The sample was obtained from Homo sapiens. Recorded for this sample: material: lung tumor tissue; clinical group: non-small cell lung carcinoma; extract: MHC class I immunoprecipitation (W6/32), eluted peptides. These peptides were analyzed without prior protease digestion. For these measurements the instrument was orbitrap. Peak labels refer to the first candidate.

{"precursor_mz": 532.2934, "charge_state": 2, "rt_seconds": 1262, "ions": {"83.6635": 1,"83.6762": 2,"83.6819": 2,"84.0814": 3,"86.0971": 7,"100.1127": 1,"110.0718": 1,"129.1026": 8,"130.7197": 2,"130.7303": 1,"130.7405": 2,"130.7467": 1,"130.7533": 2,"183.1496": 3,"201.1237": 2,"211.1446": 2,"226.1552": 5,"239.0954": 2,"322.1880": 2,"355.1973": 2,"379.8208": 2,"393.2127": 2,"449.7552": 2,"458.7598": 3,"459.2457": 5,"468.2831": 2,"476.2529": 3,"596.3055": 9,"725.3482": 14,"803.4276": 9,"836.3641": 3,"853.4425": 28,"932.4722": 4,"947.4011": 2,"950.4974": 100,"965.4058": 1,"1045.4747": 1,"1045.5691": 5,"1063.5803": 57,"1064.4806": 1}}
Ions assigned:
322.19 y2
459.25 y3
596.31 y4
725.35 y5
853.44 y6
950.50 y7
211.14 b2
468.28 b4
449.76 b7 2+
183.15 a2
1063.58 precursor
226.16 int PK
355.20 int PKE
84.08 immonium K-NH3
86.10 immonium L/I
110.07 immonium H
ID: IPKEHHRF
ID confidence: very high
Chemical formula: C49H74N16O11
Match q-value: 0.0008
Protein's organism: Homo sapiens